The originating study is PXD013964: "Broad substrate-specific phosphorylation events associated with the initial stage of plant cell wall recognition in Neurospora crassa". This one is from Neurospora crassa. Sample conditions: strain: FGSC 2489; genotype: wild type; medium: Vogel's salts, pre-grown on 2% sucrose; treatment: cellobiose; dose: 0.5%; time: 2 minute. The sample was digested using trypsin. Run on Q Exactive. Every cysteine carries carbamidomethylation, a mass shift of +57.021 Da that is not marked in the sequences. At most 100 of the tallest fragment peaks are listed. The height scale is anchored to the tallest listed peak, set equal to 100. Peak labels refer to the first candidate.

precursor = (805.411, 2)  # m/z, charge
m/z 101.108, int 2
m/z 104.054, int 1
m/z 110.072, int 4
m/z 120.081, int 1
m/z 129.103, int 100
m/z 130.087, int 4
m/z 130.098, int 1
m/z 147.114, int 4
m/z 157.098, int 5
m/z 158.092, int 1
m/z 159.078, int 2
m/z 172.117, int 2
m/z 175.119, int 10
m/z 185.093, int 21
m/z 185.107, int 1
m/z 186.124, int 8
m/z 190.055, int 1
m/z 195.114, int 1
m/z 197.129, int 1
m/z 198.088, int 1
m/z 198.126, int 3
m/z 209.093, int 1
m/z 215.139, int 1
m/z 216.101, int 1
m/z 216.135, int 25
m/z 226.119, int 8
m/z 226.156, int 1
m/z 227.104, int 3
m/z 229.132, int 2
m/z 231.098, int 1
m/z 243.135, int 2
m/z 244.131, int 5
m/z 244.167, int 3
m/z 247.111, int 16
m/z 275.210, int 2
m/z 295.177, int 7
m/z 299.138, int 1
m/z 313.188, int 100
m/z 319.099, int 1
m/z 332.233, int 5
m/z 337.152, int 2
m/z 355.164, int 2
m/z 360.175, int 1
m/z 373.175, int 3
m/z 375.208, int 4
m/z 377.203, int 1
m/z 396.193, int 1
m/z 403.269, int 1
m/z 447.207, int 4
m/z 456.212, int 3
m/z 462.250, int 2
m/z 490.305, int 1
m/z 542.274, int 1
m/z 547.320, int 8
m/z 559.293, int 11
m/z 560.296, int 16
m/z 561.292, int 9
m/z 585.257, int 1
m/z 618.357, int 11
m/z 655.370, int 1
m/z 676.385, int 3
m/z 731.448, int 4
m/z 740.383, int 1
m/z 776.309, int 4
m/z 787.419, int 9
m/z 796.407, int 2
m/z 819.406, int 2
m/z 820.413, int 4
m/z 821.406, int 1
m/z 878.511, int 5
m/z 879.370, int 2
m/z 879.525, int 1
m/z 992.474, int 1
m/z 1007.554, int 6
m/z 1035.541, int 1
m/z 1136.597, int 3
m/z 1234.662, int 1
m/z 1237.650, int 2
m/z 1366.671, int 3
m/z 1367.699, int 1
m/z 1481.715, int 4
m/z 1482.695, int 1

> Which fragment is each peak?
* 147.114 = y1 +K
* 275.210 = y2 +K
* 332.233 = y3 +G
* 403.269 = y4 +A
* 490.305 = y5 +S
* 547.320 = y6 +G
* 618.357 = y7 +A
* 731.448 = y8 +I
* 878.511 = y9 +F
* 1007.554 = y10 +E
* 1136.597 = y11 +E
* 1237.650 = y12 +T
* 1366.671 = y13 +E
* 1481.715 = y14 +D
* 244.131 = b2 +KD
* 373.175 = b3 +E
* 879.370 = b7
* 992.474 = b8 +I
* 129.103 = y1-18
* 130.087 = y1-17
* 560.296 = y11-17(2+)
* 226.119 = b2-18
* 227.104 = b2-17
* 355.164 = b3-18
* 456.212 = b4-18
* 585.257 = b5-18
* 101.108 = a1
* 216.135 = a2
* 796.407 = prec-18(2+)
* 198.088 = AGS-18 internal
* 216.101 = AGS internal
* 120.081 = imm. F

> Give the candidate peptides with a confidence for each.
KDETEEFIAGSAGKK (99%)

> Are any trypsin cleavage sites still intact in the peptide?
Yes; the enzyme missed 2, after K1 and K14.

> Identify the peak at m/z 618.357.
For m/z 618.357, the assignment is y7: the last 7 residues (AGSAGKK), charge 1+.

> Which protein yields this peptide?
Hyaluronan/mRNA-binding protein domain-containing protein (NCU00225, Q7RZY6), residues 222 to 236.